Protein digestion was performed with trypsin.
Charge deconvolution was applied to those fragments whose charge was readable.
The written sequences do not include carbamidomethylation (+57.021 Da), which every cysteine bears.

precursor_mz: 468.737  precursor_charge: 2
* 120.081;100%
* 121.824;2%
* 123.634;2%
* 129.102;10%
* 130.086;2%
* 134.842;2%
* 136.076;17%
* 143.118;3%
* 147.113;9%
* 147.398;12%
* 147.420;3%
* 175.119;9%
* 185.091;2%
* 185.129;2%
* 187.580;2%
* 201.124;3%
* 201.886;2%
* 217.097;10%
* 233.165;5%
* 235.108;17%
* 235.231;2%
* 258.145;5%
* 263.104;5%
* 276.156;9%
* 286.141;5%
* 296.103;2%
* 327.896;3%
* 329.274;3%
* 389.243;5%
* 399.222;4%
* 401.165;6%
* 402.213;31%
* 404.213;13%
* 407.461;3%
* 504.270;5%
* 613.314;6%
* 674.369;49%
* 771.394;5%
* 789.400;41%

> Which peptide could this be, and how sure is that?
  FDGLDLEK [0.99]

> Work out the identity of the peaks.
imm. F at 120.081, y1-H2O at 129.102, y1-NH3 at 130.086, y1 at 147.113, a2 at 235.108, y2-H2O at 258.145, b2 at 263.104, y2 at 276.156, int DGL at 286.141, y3 at 389.243, int GLDL at 399.222, int DGLD at 401.165, y4 at 504.270, y6 at 674.369, y7-H2O at 771.394, y7 at 789.400

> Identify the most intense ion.
m/z 120.081 is imm. F: the immonium ion of phenylalanine.

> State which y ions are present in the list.
y1, y2, y3, y4, y6 and y7.

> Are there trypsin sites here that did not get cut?
No.

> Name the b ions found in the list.
b2.